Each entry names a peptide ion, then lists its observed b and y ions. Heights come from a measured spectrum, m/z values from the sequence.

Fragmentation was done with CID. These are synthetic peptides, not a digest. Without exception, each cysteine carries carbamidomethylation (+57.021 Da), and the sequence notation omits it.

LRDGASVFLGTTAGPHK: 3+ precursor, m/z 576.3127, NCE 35
193.113=1 [b3++]
221.624=1 [b4++]
255.145=2 [y5++]
257.143=2 [b5++]
270.192=4 [b2]
284.172=4 [y2]
305.669=3 [y6++]
350.193=3 [b7++]
356.193=7 [y7++]
381.224=6 [y3]
384.704=10 [y8++]
385.219=10 [b3]
423.727=11 [b8++]
438.246=26 [y4]
441.246=19 [y9++]
442.241=4 [b4]
480.269=9 [b9++]
509.283=31 [y5]
513.278=6 [b5]
514.780=14 [y10++]
559.304=22 [b11++]
564.314=77 [y11++]
600.310=13 [b6]
610.331=18 [y6]
673.857=12 [b14++]
699.378=56 [b7]
711.378=25 [y7]
722.383=4 [b15++]
729.373=7 [y15++]
768.400=100 [y8]
790.913=23 [b16++]
807.423=5 [y16++]
846.447=54 [b8]
881.484=18 [y9]
959.531=12 [b9]
1016.552=6 [b10]
1028.552=6 [y10]
1117.600=1 [b11]
1289.685=1 [b13]
1346.706=1 [b14]

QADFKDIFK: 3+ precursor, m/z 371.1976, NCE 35
147.113=1 [y1]
200.103=2 [b2]
204.136=1 [y3++]
261.650=1 [y4++]
294.181=5 [y2]
295.650=1 [b5++]
315.130=8 [b3]
325.697=4 [y5++]
353.164=2 [b6++]
399.231=100 [y6++]
407.265=3 [y3]
409.706=1 [b7++]
456.745=3 [y7++]
462.198=1 [b4]
483.240=2 [b8++]
492.263=1 [y8++]
522.292=5 [y4]
590.293=1 [b5]
650.387=1 [y5]
705.320=1 [b6]
797.456=1 [y6]
818.404=1 [b7]
912.483=1 [y7]
965.473=1 [b8]

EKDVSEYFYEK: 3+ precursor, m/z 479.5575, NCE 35
147.113=4 [y1]
187.090=1 [b3++]
220.113=2 [y3++]
258.145=2 [b2]
276.155=6 [y2]
280.140=1 [b5++]
293.647=29 [y4++]
344.661=5 [b6++]
373.172=1 [b3]
375.179=98 [y5++]
426.193=10 [b7++]
439.219=65 [y3]
472.240=1 [b4]
483.216=2 [y7++]
499.727=4 [b8++]
559.272=3 [b5]
581.259=1 [b9++]
586.287=100 [y4]
590.264=2 [y9++]
645.780=2 [b10++]
654.311=3 [y10++]
688.315=8 [b6]
749.350=71 [y5]
851.378=3 [b7]
878.393=11 [y6]
965.425=1 [y7]

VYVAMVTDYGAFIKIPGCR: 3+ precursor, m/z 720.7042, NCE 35
245.116=1 [y4++]
263.139=15 [b2]
301.658=2 [y5++]
335.150=1 [y2]
362.207=11 [b3]
392.171=2 [y3]
422.247=2 [y7++]
433.245=8 [b4]
489.224=15 [y4]
495.781=4 [y8++]
531.300=6 [y9++]
559.811=12 [y10++]
564.285=20 [b5]
602.308=7 [y5]
641.342=14 [y11++]
663.353=32 [b6]
698.856=48 [y12++]
730.403=2 [y6]
749.380=65 [y13++]
764.401=6 [b7]
798.914=63 [y14++]
836.444=6 [b15++]
843.487=4 [y7]
864.434=66 [y15++]
879.428=7 [b8]
884.971=4 [b16++]
899.953=100 [y16++]
913.482=4 [b17++]
990.555=2 [y8]
993.497=9 [b18++]
1031.018=7 [y18++]
1042.491=1 [b9]
1061.592=1 [y9]
1099.513=3 [b10]
1118.614=1 [y10]
1170.550=2 [b11]
1281.677=1 [y11]
1317.618=1 [b12]
1430.702=3 [b13]
1671.881=1 [b15]

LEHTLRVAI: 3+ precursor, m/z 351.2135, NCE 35
132.102=6 [y1]
190.600=1 [b3++]
203.139=2 [y2]
241.124=1 [b4++]
243.134=1 [b2]
286.200=1 [y5++]
297.666=1 [b5++]
336.724=6 [y6++]
375.716=5 [b6++]
380.193=3 [b3]
405.253=4 [y7++]
425.251=7 [b7++]
458.309=4 [y4]
460.769=100 [b8++]
469.775=30 [y8++]
481.241=1 [b4]
571.393=3 [y5]
594.325=1 [b5]
672.440=1 [y6]
750.426=1 [b6]
809.499=1 [y7]
849.494=1 [b7]

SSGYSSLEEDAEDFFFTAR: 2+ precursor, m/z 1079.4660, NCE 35
347.204=23 [y3]
395.156=4 [b4]
482.188=4 [b5]
494.272=73 [y4]
552.261=2 [y9++]
569.220=4 [b6]
641.341=83 [y5]
674.296=1 [y11++]
682.304=13 [b7]
738.818=1 [y12++]
788.409=58 [y6]
795.360=2 [y13++]
811.347=21 [b8]
838.876=2 [y14++]
882.392=9 [y15++]
903.436=78 [y7]
940.389=20 [b9]
963.923=7 [y16++]
992.434=18 [y17++]
1032.479=62 [y8]
1055.416=32 [b10]
1103.516=53 [y9]
1126.453=16 [b11]
1218.543=85 [y10]
1255.496=24 [b12]
1347.585=90 [y11]
1370.523=26 [b13]
1476.628=100 [y12]
1517.591=25 [b14]
1589.712=23 [y13]
1664.660=31 [b15]
1676.744=28 [y14]
1763.776=18 [y15]
1811.728=15 [b16]
1912.776=5 [b17]
1926.839=1 [y16]
1983.813=6 [b18]
1983.861=6 [y17]

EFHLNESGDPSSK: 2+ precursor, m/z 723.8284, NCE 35
234.145=3 [y2]
277.118=1 [b2]
321.177=3 [y3]
339.159=1 [y7++]
385.677=1 [b6++]
414.177=14 [b3]
418.230=100 [y4]
429.193=1 [b7++]
457.704=1 [b8++]
515.217=1 [b9++]
517.243=1 [y10++]
527.261=8 [b4]
533.257=2 [y5]
563.744=1 [b10++]
585.773=48 [y11++]
590.278=5 [y6]
607.260=1 [b11++]
641.304=5 [b5]
650.776=1 [b12++]
659.307=14 [y12++]
677.310=15 [y7]
770.347=7 [b6]
806.353=8 [y8]
857.379=2 [b7]
914.400=1 [b8]
920.396=36 [y9]
1029.427=68 [b9]
1033.480=21 [y10]
1126.480=1 [b10]
1170.539=2 [y11]
1213.512=1 [b11]
1300.544=1 [b12]
1317.607=1 [y12]

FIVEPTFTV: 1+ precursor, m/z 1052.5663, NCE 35
360.228=1 [b3]
366.202=2 [y3]
467.250=1 [y4]
489.271=4 [b4]
564.303=100 [y5]
586.324=2 [b5]
687.371=12 [b6]
693.345=19 [y6]
792.414=11 [y7]
834.440=54 [b7]
905.498=1 [y8]
935.487=45 [b8]

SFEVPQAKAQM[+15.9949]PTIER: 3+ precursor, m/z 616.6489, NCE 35
175.119=1 [y1]
209.126=1 [y3++]
235.108=5 [b2]
304.162=1 [y2]
308.177=1 [y5++]
364.150=11 [b3]
381.694=1 [y6++]
417.246=1 [y3]
444.235=1 [b8++]
463.219=18 [b4]
479.753=1 [b9++]
481.242=1 [y8++]
518.293=1 [y4]
543.783=1 [b10++]
545.290=1 [y9++]
560.271=1 [b5]
580.808=1 [y10++]
615.346=1 [y5]
644.838=1 [y11++]
665.827=1 [b12++]
688.330=1 [b6]
693.364=100 [y12++]
716.350=1 [b13++]
742.898=14 [y13++]
759.367=1 [b7]
762.381=1 [y6]
807.419=22 [y14++]
837.414=1 [b15++]
887.462=1 [b8]
890.440=1 [y7]
958.499=1 [b9]
961.477=1 [y8]
1086.558=1 [b10]
1089.572=1 [y9]
1160.609=1 [y10]
1233.593=1 [b11]

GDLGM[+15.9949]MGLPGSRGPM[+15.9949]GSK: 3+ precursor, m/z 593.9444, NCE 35
173.056=1 [b2]
219.604=1 [y4++]
234.145=1 [y2]
268.131=2 [y5++]
286.140=3 [b3]
291.166=1 [y3]
343.161=4 [b4]
418.208=2 [y8++]
438.202=2 [y4]
490.197=12 [b5]
495.245=49 [y10++]
535.254=5 [y5]
551.787=13 [y11++]
580.298=81 [y12++]
592.276=1 [y6]
621.237=8 [b6]
645.818=60 [y13++]
719.336=35 [y14++]
745.333=3 [b15++]
747.847=100 [y15++]
748.377=100 [y7]
773.844=9 [b16++]
791.343=9 [b8]
804.389=12 [y16++]
817.360=8 [b17++]
861.902=2 [y17++]
888.395=1 [b9]
892.431=1 [y9]
945.417=1 [b10]
989.483=1 [y10]
1032.449=1 [b11]
1102.567=1 [y11]

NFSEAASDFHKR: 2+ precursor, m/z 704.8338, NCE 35
262.119=27 [b2]
303.214=11 [y2]
349.151=6 [b3]
395.204=2 [y6++]
430.722=2 [y7++]
440.273=17 [y3]
466.241=13 [y8++]
478.193=5 [b4]
530.762=19 [y9++]
549.230=10 [b5]
553.731=1 [b10++]
574.278=96 [y10++]
587.341=84 [y4]
617.778=3 [b11++]
620.267=8 [b6]
647.812=34 [y11++]
707.299=1 [b7]
789.400=80 [y6]
822.326=13 [b8]
860.437=100 [y7]
931.474=87 [y8]
969.395=4 [b9]
1060.517=41 [y9]
1106.454=13 [b10]
1147.549=64 [y10]
1234.549=33 [b11]
1294.617=1 [y11]

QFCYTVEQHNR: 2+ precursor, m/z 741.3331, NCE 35
276.134=4 [b2]
289.162=13 [y2]
342.165=3 [y5++]
426.221=36 [y3]
436.165=14 [b3]
442.223=3 [y7++]
523.754=7 [y8++]
554.279=42 [y4]
597.256=2 [b9++]
599.228=6 [b4]
603.770=28 [y9++]
654.277=9 [b10++]
677.304=100 [y10++]
683.322=93 [y5]
782.390=36 [y6]
799.344=6 [b6]
883.438=53 [y7]
928.387=12 [b7]
1046.501=37 [y8]
1056.446=10 [b8]
1193.504=8 [b9]
1206.532=32 [y9]
1307.547=7 [b10]
1353.600=2 [y10]

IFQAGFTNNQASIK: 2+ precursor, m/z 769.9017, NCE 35
260.197=4 [y2]
261.160=5 [b2]
347.229=25 [y3]
389.218=28 [b3]
418.266=13 [y4]
438.233=3 [y8++]
460.255=17 [b4]
517.277=16 [b5]
540.278=1 [y10++]
546.325=8 [y5]
575.796=2 [y11++]
639.826=74 [y12++]
660.367=15 [y6]
664.345=32 [b6]
713.360=16 [y13++]
774.410=7 [y7]
875.458=83 [y8]
879.436=7 [b8]
993.479=6 [b9]
1022.527=52 [y9]
1079.548=100 [y10]
1121.537=10 [b10]
1150.585=62 [y11]
1192.575=18 [b11]
1278.644=10 [y12]
1279.607=9 [b12]
1392.691=15 [b13]